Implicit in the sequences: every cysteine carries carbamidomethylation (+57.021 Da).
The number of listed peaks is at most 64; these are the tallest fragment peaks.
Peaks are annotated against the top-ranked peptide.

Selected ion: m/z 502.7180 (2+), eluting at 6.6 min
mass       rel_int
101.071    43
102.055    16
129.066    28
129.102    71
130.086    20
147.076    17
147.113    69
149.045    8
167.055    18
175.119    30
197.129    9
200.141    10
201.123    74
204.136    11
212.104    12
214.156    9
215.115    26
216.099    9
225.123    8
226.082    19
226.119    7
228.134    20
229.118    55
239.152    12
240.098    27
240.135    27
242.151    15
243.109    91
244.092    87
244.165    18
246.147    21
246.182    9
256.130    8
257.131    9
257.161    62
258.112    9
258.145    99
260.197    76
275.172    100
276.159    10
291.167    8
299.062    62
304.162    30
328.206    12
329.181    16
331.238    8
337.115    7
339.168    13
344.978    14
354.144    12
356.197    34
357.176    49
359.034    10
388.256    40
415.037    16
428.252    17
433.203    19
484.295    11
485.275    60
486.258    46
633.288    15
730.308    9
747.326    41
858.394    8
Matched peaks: 175.12 -> y1 +R, 304.16 -> y2 +E, 433.20 -> y3 +E, 633.29 -> y5 +EA, 747.33 -> y6 +N, 258.11 -> b2 +EQ, 730.31 -> y6-NH3, 240.10 -> b2-H2O, 354.14 -> b3-H2O, 102.06 -> a1, 101.07 -> Q immonium
Shortlist:
#1 EQNEAEER (confidence 90%)
Modifications: none
Elemental formula: C38H61N13O19
Theoretical neutral mass: 1003.4207 Da
Error: +0.8 ppm
Explained intensity: 14%
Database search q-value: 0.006
Source protein: Zinc finger protein 638 (ZNF638, Q14966)
Residues: 1968-1975
Neutral mass: 1003.421 Da

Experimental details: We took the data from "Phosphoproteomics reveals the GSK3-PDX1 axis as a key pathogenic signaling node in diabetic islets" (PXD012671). Species in the dataset: Homo sapiens and Mus musculus. Conditions of this sample: material: pancreatic islets. For digestion, trypsin was used. Instrument: Q Exactive (fragmentation by HCD).